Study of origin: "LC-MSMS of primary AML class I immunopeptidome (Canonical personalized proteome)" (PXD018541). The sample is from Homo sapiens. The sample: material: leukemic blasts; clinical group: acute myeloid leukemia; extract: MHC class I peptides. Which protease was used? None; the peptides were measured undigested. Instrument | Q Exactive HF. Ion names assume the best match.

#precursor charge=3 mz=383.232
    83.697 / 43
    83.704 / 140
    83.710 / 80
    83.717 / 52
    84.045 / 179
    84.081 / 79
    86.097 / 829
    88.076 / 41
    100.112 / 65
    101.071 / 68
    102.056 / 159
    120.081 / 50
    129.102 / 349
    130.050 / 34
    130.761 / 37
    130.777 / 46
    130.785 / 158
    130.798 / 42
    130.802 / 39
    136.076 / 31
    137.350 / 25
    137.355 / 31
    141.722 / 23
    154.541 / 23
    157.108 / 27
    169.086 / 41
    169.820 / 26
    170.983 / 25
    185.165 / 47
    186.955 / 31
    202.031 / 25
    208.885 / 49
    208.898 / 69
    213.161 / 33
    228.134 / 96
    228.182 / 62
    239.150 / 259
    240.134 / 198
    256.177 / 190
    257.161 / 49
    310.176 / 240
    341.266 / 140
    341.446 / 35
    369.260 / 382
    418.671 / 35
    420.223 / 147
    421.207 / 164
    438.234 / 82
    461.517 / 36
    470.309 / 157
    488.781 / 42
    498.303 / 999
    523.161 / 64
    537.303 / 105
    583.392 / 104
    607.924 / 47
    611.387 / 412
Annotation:
b(4): 498.303
Imm-L/I: 86.097
b(5): 611.387
b(3): 369.260
b(2)-NH3: 239.150
y(2): 310.176
b(2): 256.177
Imm-E-H2O: 84.045
y(3)-NH3: 421.207
Imm-E: 102.056
a(4): 470.309
y(3)-H2O: 420.223
a(3): 341.266
y(4): 537.303
a(5): 583.392
VQ internal: 228.134
y(3): 438.234
Imm-K-NH3: 84.081
Imm-Q: 101.071
a(2): 228.182
b(2)-NH3^2: 120.081
QK internal: 257.161
VI-CO internal: 185.165
VI internal: 213.161
Imm-Y: 136.076
Proposed peptides:
* RVIELVQKY, 99%
PTMs: none | Elemental formula: C53H90N14O14 | Calculated monoisotopic mass: 1146.6761 Da | Observed mass: 1146.674 Da